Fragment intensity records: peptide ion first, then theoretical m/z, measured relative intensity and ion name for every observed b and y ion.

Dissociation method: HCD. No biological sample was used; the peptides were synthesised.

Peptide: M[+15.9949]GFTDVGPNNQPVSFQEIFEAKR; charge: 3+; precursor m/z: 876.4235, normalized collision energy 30
1450.769  999 = y12
1353.716  134 = y11
1254.648  490 = y10
1177.494  145 = b11
1167.616  270 = y9
1138.569  181 = y20++
1088.045  157 = y19++
1049.436  42 = b10
1030.532  231 = y18++
1020.547  290 = y8
980.997  880 = y17++
952.487  413 = y16++
903.960  41 = y15++
892.489  302 = y7
846.939  37 = y14++
763.446  219 = y6
725.888  470 = y12++
724.297  99 = b7
677.362  37 = y11++
667.276  325 = b6
650.362  341 = y5
627.828  161 = y10++
568.207  289 = b5
510.777  56 = y8++
503.294  126 = y4
453.180  129 = b4
374.251  181 = y3
352.133  729 = b3
303.214  73 = y2
205.064  517 = b2
175.119  269 = y1

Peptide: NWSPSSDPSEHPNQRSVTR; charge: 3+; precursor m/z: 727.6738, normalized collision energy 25
940.946  794 = y17++
897.430  999 = y16++
848.904  58 = y15++
805.388  14 = y14++
761.871  22 = y13++
718.297  16 = b13++
704.358  425 = y12++
547.794  41 = y9++
388.162  102 = b3
301.130  332 = b2

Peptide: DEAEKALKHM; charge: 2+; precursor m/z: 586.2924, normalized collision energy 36
927.508  54 = y8
885.468  49 = b8
856.471  56 = y7
757.373  95 = b7
727.428  108 = y6
644.289  145 = b6
599.333  151 = y5
573.251  28 = b5
528.779  89 = y9++
528.296  73 = y4
511.767  113 = b9++
464.258  242 = y8++
445.157  105 = b4
428.739  46 = y7++
415.212  124 = y3
364.218  56 = y6++
316.114  392 = b3
287.117  953 = y2
245.077  999 = b2
150.058  105 = y1

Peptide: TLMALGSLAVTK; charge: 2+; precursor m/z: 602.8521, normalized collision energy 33
990.565  893 = y10
859.525  783 = y9
788.488  657 = y8
675.404  910 = y7
618.382  130 = y6
531.350  78 = y5
418.266  158 = y4
417.217  195 = b4
347.229  149 = y3
346.180  317 = b3
248.160  209 = y2
215.139  999 = b2
147.113  77 = y1

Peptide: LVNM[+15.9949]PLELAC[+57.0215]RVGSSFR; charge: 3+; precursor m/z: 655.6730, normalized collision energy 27
926.464  25 = y16++
876.930  359 = y15++
819.908  108 = y14++
813.417  4 = b7
746.390  999 = y13++
697.864  35 = y12++
684.375  3 = b6
652.341  5 = y6
641.322  63 = y11++
576.801  53 = y10++
571.291  2 = b5
553.273  10 = y5
520.259  28 = y9++
496.251  2 = y4
484.740  11 = y8++
474.238  67 = b4
404.725  4 = y7++
327.203  101 = b3
213.160  94 = b2
175.119  9 = y1

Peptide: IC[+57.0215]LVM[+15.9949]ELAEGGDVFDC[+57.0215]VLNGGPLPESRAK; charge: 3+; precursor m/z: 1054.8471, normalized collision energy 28
1858.948  24 = y17
1759.880  35 = y16
1612.811  55 = y15
1497.784  102 = y14
1445.210  37 = y27++
1388.668  50 = y26++
1339.133  131 = y25++
1337.754  25 = y13
1304.586  21 = b12
1265.616  142 = y24++
1238.685  138 = y12
1201.094  139 = y23++
1144.552  315 = y22++
1132.538  18 = b10
1125.601  178 = y11
1109.034  136 = y21++
1075.516  24 = b9
1044.513  263 = y20++
1011.558  230 = y10
987.491  33 = y18++
954.537  107 = y9
946.474  56 = b8
929.978  75 = y17++
897.515  121 = y8
880.443  64 = y16++
875.437  75 = b7
806.909  31 = y15++
762.352  116 = b6
749.396  74 = y14++
687.378  480 = y6
633.310  45 = b5
619.846  39 = y12++
563.304  29 = y11++
506.283  31 = y10++
486.274  160 = b4
461.283  151 = y4
387.206  684 = b3
374.251  28 = y3
274.122  999 = b2
147.113  26 = y1

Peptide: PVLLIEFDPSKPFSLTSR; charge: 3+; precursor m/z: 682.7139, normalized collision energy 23
975.041  93 = y17++
927.519  213 = b8
925.507  999 = y16++
868.965  566 = y15++
812.422  679 = y14++
807.436  233 = y7
755.880  361 = y13++
691.359  215 = y12++
665.423  100 = b6
617.825  77 = y11++
560.311  456 = y10++
536.381  175 = b5
476.283  18 = y4
423.297  250 = b4
404.222  106 = y7++
310.213  297 = b3
197.128  397 = b2
175.119  16 = y1

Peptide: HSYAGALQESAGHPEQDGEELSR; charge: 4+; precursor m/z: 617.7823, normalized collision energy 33
1159.523  536 = y10
1062.470  47 = y9
933.427  62 = y8
884.890  66 = y16++
820.861  258 = y15++
805.369  91 = y7
756.340  337 = y14++
712.824  101 = y13++
700.341  270 = b7
690.342  196 = y6
677.305  52 = y12++
648.794  78 = y11++
633.320  37 = y5
587.257  999 = b6
580.265  126 = y10++
516.220  206 = b5
504.278  107 = y4
459.199  58 = b4
388.162  30 = b3
375.235  88 = y3
350.674  52 = b7++
294.132  31 = b6++
262.151  56 = y2
225.098  70 = b2
175.119  96 = y1

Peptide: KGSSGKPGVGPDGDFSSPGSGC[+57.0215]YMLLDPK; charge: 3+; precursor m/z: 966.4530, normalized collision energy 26
1560.729  62 = b17
1511.687  58 = y14
1424.655  57 = y13
1337.623  280 = y12
1327.597  593 = b27++
1239.596  54 = b14
1213.541  106 = b25++
1177.027  50 = y23++
1156.999  55 = b24++
1096.517  104 = y9
1067.548  73 = b12
901.421  72 = b20++
798.447  99 = b9
780.868  347 = b17++
737.352  129 = b16++
712.831  95 = y13++
693.836  109 = b15++
669.315  323 = y12++
620.302  212 = b14++
585.361  43 = y5
545.304  190 = b6
534.278  210 = b12++
359.193  56 = y3
244.166  999 = y2
186.124  38 = b2
147.113  49 = y1

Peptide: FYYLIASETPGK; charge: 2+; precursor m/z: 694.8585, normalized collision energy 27
1241.641  32 = y11
1088.530  13 = b9
1078.578  612 = y10
915.515  447 = y9
858.440  8 = b7
802.430  825 = y8
771.408  34 = b6
700.370  76 = b5
689.346  999 = y7
621.324  5 = y11++
618.309  370 = y6
587.286  272 = b4
539.793  28 = y10++
531.277  78 = y5
474.202  724 = b3
402.235  196 = y4
401.719  12 = y8++
311.139  789 = b2
301.187  614 = y3
204.134  36 = y2
147.113  23 = y1

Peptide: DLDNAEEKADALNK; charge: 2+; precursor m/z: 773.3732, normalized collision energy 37
1317.628  115 = y12
1202.601  106 = y11
1172.507  105 = b11
1101.469  171 = b10
1088.558  245 = y10
1017.521  350 = y9
986.443  119 = b9
888.479  339 = y8
787.310  60 = b7
759.436  291 = y7
715.860  16 = y13++
659.318  107 = y12++
658.268  80 = b6
643.299  47 = b12++
631.341  539 = y6
601.804  119 = y11++
560.304  291 = y5
544.783  90 = y10++
529.225  356 = b5
509.264  13 = y9++
493.725  15 = b9++
458.188  152 = b4
445.277  519 = y4
374.240  232 = y3
344.145  422 = b3
261.156  999 = y2
229.118  775 = b2
147.113  402 = y1

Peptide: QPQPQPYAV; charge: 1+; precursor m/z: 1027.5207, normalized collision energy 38
910.442  40 = b8
451.230  104 = b4
449.239  382 = y4
354.177  296 = b3
352.187  48 = y3
226.119  999 = b2
189.123  64 = y2
118.086  23 = y1